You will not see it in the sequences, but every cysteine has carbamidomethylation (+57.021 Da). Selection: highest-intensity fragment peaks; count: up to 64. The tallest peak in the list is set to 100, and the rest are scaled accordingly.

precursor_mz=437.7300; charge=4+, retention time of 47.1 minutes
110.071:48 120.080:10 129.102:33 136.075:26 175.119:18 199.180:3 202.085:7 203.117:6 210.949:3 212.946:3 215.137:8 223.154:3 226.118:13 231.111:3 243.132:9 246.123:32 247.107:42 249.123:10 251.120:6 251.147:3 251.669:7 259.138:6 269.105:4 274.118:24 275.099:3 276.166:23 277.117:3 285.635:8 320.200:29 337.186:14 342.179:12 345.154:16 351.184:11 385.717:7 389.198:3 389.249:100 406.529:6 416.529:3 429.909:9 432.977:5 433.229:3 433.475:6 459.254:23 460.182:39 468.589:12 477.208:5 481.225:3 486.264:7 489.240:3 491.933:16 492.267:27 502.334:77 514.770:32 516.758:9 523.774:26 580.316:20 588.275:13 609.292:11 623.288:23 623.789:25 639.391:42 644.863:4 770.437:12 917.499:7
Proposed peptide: (-17.03)-QYADKLEFMHILTR
P(correct): 90%
Modifications: cyclisation to pyroglutamate on the N-terminus
Molecular formula: C80H122N20O22S
Mass error: +8.3 ppm
Matched intensity: 64%
Backbone bonds with an ion: 11 of 13
Protein match: Caspase-3 (CASP3, P42574)
Organism: Homo sapiens
Neutral mass: 1746.891 Da
Order taken from the database: Q1-Y2, A3-D4
Assigned peaks: immonium H = 110.071; immonium F = 120.080; immonium Y = 136.075; y(1) = 175.119; int. LT = 215.137; int. HI-CO = 223.154; int. LE = 243.132; a(2) = 247.107; int. EF-CO = 249.123; int. HI = 251.147; y(4)++ = 251.669; y(2)-NH3 = 259.138; int. MH = 269.105; b(2) = 275.099; y(2) = 276.166; int. EF = 277.117; y(5)++ = 320.200; y(6)++ = 385.717; y(3) = 389.249; y(10)+++ = 429.909; y(7)++ = 459.254; y(12)+++ = 491.933; y(12)+++ iso1 = 492.267; y(4) = 502.334; y(8)-H2O++ = 514.770; y(8)++ = 523.774; y(9)++ = 580.316; y(5) = 639.391; y(6) = 770.437; y(7) = 917.499

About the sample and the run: The specimen is from Homo sapiens. Cleavage enzyme: trypsin. The peptide ions were fragmented by HCD.